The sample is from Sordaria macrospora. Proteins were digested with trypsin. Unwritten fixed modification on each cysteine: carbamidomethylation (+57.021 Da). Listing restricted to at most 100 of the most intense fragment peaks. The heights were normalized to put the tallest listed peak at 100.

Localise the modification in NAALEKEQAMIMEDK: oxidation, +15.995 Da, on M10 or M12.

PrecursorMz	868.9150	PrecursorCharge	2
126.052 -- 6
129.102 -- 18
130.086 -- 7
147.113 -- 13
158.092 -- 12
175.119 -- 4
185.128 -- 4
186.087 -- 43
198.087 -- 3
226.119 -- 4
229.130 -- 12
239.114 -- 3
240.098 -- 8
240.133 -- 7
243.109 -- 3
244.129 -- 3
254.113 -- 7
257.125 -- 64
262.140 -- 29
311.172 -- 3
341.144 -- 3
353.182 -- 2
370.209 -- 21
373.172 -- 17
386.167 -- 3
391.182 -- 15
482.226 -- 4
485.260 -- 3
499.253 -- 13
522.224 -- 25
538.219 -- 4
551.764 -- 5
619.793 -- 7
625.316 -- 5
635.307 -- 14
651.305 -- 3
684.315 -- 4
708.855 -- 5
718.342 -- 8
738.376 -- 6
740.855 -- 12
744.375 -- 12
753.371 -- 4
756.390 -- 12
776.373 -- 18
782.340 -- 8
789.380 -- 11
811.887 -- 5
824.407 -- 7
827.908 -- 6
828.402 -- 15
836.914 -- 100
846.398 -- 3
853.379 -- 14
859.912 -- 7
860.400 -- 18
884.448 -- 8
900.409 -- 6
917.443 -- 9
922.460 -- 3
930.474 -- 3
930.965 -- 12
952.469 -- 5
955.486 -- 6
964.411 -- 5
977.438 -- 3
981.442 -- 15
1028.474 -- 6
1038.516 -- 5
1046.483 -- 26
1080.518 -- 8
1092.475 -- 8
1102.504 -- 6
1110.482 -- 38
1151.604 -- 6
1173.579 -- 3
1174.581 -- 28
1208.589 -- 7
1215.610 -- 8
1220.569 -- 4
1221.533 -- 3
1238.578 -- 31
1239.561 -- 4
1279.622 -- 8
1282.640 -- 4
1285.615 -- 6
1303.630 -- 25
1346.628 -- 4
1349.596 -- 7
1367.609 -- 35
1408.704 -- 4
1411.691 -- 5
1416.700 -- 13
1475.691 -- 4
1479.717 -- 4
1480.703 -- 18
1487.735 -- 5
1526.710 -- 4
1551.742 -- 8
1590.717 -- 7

The observation of y4 at 522.224, y5 at 635.307 and b11 at 1215.610 is consistent with M10 and inconsistent with M12. The modification is assigned to M10: NAALEKEQAM[+15.9949]IMEDK.

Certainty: 0.99
Labelled peaks:
129.10 y1-H2O
130.09 y1-NH3
147.11 y1
158.09 a2
185.13 int. AL
186.09 b2
229.13 a3
239.11 b3-H2O
240.10 b3-NH3
244.13 y2-H2O
257.13 b3
262.14 y2
353.18 b4-NH3
370.21 b4
373.17 y3-H2O
391.18 y3
482.23 b5-NH3
499.25 b5
522.22 y4
551.76 b10++
619.79 y10++
635.31 y5
684.32 y11++
708.86 y12-CH4SO++
718.34 y6-CH4SO
738.38 b7-H2O
740.86 y12++
744.38 y13-CH4SO++
756.39 b7
776.37 y13++
782.34 y6
789.38 y7-CH4SO
811.89 y14++
836.91 prec-CH4SO++
853.38 y7
859.91 prec-H2O++
860.40 prec-NH3++
884.45 b8
917.44 y8-CH4SO
955.49 b9
964.41 y8-NH3
981.44 y8
1038.52 b10-CH4SO
1046.48 y9-CH4SO
1092.48 y9-H2O
1110.48 y9
1151.60 b11-CH4SO
1174.58 y10-CH4SO
1215.61 b11
1220.57 y10-H2O
1238.58 y10
1282.64 b12-CH4SO
1367.61 y11
1411.69 b13-CH4SO
1416.70 y12-CH4SO
1475.69 b13
1480.70 y12
1487.74 y13-CH4SO
1526.71 b14-CH4SO
1551.74 y13
1590.72 b14